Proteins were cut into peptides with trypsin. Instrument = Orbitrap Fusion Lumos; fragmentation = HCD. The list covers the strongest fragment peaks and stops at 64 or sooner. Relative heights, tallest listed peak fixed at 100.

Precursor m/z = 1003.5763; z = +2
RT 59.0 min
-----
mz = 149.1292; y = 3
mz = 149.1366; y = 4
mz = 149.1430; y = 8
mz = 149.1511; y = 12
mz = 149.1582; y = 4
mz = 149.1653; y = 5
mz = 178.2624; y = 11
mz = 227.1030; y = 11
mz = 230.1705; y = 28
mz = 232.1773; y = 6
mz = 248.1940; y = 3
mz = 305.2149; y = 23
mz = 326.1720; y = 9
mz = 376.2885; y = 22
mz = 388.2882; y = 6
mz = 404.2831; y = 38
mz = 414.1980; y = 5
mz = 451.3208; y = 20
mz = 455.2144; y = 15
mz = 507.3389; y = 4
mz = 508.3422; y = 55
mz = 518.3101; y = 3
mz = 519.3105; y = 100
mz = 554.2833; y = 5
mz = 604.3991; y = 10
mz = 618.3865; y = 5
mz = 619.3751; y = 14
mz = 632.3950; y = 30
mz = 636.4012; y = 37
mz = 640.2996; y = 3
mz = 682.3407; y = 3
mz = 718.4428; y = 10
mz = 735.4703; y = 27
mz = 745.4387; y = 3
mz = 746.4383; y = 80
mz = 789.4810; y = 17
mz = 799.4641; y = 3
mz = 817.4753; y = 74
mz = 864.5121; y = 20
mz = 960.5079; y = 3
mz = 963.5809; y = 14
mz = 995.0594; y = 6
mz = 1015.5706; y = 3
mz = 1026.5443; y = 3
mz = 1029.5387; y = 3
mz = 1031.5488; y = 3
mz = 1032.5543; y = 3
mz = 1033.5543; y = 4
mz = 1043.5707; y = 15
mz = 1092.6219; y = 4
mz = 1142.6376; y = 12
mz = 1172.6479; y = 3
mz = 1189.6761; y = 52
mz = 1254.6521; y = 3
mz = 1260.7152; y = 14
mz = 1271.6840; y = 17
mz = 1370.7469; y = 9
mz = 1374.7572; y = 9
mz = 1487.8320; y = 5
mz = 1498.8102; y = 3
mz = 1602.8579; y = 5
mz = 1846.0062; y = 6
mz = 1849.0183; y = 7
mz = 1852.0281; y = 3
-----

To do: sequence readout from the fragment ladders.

Neutral precursor mass: 2005.138 Da, from m/z 1003.5763 at charge 2+.

y ladder, starting at 19.018 for water plus a proton, read from the C-terminus:
y1 451.3208: +432.3030 = K(+304.21)
y2 508.3422: +57.0214 = G
y3 636.4012: +128.0590 = Q
y4 735.4703: +99.0691 = V
y5 864.5121: +129.0418 = E
y6 963.5809: +99.0688 = V
y7 1092.6219: +129.0410 = E
y8 1189.6761: +97.0542 = P
y9 1260.7152: +71.0391 = A
y10 1374.7572: +114.0420 = N
y11 1487.8320: +113.0748 = L/I
y12 1602.8579: +115.0259 = D
Mass difference, last y ion to MH+: 403.29 = V with the terminal +304.21

b fragments, read from the N-terminus, starting with one proton (1.007):
b1 404.2831: +403.2758 = V with the terminal +304.21
b2 519.3105: +115.0274 = D
b3 632.3950: +113.0845 = L/I
b4 746.4383: +114.0433 = N
b5 817.4753: +71.0370 = A
b7 1043.5707: +226.0954 = maybe E + P; order not shown
b8 1142.6376: +99.0669 = V
b9 1271.6840: +129.0464 = E
b10 1370.7469: +99.0629 = V
b11 1498.8102: +128.0633 = Q
Mass difference, last b ion to MH+ minus H2O: 489.32 = maybe G + K(+304.21); order not shown

The peptide (tmtpro)-VDINAPEVEVQGK(tmtpro) is the match, with a theoretical mass of 2005.134 Da. These steps cannot tell L from I.

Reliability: high
Peak annotations:
451.3208 y(1)
508.3422 y(2)
636.4012 y(3)
735.4703 y(4)
864.5121 y(5)
963.5809 y(6)
1092.6219 y(7)
1189.6761 y(8)
1260.7152 y(9)
1374.7572 y(10)
1487.8320 y(11)
1602.8579 y(12)
404.2831 b(1)
519.3105 b(2)
632.3950 b(3)
746.4383 b(4)
817.4753 b(5)
1043.5707 b(7)
1142.6376 b(8)
1271.6840 b(9)
1370.7469 b(10)
1498.8102 b(11)
618.3865 y(3)-H2O
619.3751 y(3)-NH3
718.4428 y(4)-NH3
1172.6479 y(8)-NH3
799.4641 b(5)-H2O
1026.5443 b(7)-NH3
1254.6521 b(9)-NH3
376.2885 a(1)
604.3991 a(3)
789.4810 a(5)
1015.5706 a(7)
995.0594 precursor-NH3++
227.1030 PE internal
326.1720 PEV internal
414.1980 DINA internal
455.2144 PEVE internal
554.2833 PEVEV internal
682.3407 PEVEVQ internal
305.2149 cleaved tag